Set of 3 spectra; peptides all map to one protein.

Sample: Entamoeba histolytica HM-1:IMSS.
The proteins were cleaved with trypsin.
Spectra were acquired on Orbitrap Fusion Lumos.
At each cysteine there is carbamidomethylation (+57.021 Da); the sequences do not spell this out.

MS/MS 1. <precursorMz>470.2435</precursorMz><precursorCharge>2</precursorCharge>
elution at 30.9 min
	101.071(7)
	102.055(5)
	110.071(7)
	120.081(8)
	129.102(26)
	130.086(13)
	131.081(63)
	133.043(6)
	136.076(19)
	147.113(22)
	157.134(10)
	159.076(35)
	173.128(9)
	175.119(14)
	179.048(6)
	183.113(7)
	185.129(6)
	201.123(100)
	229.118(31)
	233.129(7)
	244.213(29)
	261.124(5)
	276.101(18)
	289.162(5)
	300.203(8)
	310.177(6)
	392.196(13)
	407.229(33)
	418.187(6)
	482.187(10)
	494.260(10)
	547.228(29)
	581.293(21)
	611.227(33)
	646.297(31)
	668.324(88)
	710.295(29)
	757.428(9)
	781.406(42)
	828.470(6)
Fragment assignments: internal-IS 201.123, y6 668.324, a2 131.081, y7 781.406, b2 159.076, y3 407.229, y1-H2O 129.102, y1 147.113, y5 581.293, immonium Y 136.076, y1-NH3 130.086, y4 494.260, internal-AI-CO 157.134, internal-IS-CO 173.128, internal-IS-H2O 183.113, internal-PY-CO 233.129, internal-AI 185.129, y2 310.177, internal-PY 261.124
Peptide matches:
1. SAISSSPYK: very high, 99%

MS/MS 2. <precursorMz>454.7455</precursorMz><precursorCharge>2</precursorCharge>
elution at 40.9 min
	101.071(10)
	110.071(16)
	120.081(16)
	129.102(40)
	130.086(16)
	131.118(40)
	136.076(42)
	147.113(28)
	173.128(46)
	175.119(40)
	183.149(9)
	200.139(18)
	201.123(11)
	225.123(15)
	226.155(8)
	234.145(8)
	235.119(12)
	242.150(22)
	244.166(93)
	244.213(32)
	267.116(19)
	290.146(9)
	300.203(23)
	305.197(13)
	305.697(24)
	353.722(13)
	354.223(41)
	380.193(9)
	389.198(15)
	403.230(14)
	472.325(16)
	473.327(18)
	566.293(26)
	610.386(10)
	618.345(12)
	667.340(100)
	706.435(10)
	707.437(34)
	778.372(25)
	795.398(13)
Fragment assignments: y5 667.340, immonium Y 136.076, y1 175.119, y4 566.293, y6-NH3 778.372, b2 242.150, y6-H2O²⁺ 389.198, b2-NH3 225.123, y3 403.230, y6 795.398, immonium Q 101.071, y2 290.146
Peptide matches:
1. LQTYLDR: very high, 99%

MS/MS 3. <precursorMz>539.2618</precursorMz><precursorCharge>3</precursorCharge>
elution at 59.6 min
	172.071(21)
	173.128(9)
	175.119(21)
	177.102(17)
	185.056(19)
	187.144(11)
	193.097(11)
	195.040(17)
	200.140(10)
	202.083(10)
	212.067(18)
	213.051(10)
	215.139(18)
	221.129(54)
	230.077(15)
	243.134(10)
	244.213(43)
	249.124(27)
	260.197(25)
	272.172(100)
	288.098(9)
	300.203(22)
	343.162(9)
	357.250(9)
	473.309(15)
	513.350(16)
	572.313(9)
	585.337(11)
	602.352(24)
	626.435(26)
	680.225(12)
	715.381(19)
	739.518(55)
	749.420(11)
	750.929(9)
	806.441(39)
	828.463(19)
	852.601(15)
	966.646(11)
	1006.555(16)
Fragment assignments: y7 806.441, y2 260.197, y5 602.352, b2-H2O 212.067, y9 1006.555, b2 230.077, y4 473.309, b6-NH3 680.225, y6 749.420, b2-NH3 213.051, a2 202.083, internal-ENV 343.162, y10²⁺ 572.313
Peptide matches:
1. DNNEHSIGFENVLK: very high, 99%
Apparently also in the isolation window: NGGYEQNILLRPLK (3+), giving b2 172.071, y3 357.250, y4 513.350, y5 626.435, y6 739.518, y7 852.601, y8 966.646

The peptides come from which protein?
RING-type domain-containing protein (EHI_193090, C4M9B1).

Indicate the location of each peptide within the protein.
LQTYLDR (55-61), SAISSSPYK (106-114), DNNEHSIGFENVLK (307-320).

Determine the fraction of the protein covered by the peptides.
They cover 5% of the protein, 30 of its 563 residues.